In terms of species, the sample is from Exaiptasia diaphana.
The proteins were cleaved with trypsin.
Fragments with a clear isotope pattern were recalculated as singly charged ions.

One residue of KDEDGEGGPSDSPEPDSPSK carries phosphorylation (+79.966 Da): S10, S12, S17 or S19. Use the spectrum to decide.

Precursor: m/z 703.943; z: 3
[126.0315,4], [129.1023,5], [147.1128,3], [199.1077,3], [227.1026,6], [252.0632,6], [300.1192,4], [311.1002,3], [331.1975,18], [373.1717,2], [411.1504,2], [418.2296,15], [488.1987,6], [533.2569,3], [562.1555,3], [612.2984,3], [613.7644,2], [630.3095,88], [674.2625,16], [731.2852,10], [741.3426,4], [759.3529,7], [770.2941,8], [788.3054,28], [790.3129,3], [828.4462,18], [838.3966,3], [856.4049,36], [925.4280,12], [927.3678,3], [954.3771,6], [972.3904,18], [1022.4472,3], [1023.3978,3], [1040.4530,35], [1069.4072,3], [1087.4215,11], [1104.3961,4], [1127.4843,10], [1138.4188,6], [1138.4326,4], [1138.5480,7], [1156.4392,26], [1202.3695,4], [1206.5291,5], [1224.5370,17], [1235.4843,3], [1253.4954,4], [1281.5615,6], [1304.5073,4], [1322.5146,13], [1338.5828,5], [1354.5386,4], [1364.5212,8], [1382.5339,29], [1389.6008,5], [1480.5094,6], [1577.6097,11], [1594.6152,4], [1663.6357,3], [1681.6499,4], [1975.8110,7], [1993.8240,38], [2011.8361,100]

b10 at 972.3904, b11 at 1087.4215 and y10 at 1138.4326 can be matched with the modification on S12, but not with it on S10. Modification at S12 explains y4 at 418.2296, y6 at 630.3095 and y8 at 856.4049; modification at S17 does not. Looking at y3 at 331.1975, y6 at 630.3095 and y8 at 856.4049, the match is with S12, not with S19. The residue carrying it is S12: KDEDGEGGPSDS[Phospho]PEPDSPSK.

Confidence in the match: confident, 99%
What each peak is:
mz,ion
129.10,y1-H2O
147.11,y1
227.10,b2-NH3
300.12,internal-PSD
331.20,y3
373.17,b3
418.23,y4
488.20,b4
533.26,y5
612.30,y6-H2O
630.31,y6
674.26,b6
731.29,b7
741.34,y7-H2O
759.35,y7
770.29,b8-H2O
788.31,b8
838.40,y8-H2O
856.40,y8
925.43,y9-H3PO4
954.38,b10-H2O
972.39,b10
1023.40,y9
1040.45,y10-H3PO4
1069.41,b11-H2O
1087.42,b11
1127.48,y11-H3PO4
1138.43,y10
1156.44,b12-H3PO4
1224.54,y12-H3PO4
1253.50,b13-H3PO4
1281.56,y13-H3PO4
1304.51,y12-H2O
1322.51,y12
1338.58,y14-H3PO4
1382.53,b14-H3PO4
1480.51,b14
1594.62,b16-H3PO4
1681.65,b17-H3PO4